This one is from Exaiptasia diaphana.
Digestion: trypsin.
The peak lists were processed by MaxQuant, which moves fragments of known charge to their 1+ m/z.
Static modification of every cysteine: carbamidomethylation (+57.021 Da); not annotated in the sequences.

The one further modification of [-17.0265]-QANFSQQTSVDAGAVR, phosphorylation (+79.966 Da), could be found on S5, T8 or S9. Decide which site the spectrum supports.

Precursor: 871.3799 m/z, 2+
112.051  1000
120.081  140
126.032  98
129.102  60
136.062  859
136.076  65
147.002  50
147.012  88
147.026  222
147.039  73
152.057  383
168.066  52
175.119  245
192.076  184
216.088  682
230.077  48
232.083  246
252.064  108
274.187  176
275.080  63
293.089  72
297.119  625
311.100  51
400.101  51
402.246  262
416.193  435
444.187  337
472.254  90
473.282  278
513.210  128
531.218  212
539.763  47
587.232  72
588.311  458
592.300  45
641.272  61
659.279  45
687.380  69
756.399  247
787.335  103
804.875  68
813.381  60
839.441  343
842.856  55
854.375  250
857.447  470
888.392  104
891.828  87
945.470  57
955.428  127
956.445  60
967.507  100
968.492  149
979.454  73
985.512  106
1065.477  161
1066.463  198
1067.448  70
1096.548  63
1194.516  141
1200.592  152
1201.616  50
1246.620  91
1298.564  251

For y8 at 854.375 and b8 at 888.392, S9 gives a match and placement on T8 gives none. S9 fits b5 at 531.218, y8 at 854.375 and y9 at 955.428; the alternative, S5, fails to. Localized to S9: [-17.0265]-QANFSQQTS[+79.9663]VDAGAVR.

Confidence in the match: 0.99
Fragment ions: 175.119: y1 | 274.187: y2 | 402.246: y4 | 473.282: y5 | 588.311: y6 | 687.380: y7 | 854.375: y8 | 955.428: y9 | 1298.564: y12 | 297.119: b3 | 444.187: b4 | 531.218: b5 | 659.279: b6 | 787.335: b7 | 888.392: b8 | 756.399: y8-H3PO4 | 857.447: y9-H3PO4 | 985.512: y10-H3PO4 | 1065.477: y10-H2O | 1066.463: y10-NH3 | 1194.516: y11-NH3 | 1200.592: y12-H3PO4 | 513.210: b5-H2O | 641.272: b6-H2O | 416.193: a4 | 120.081: imm(F)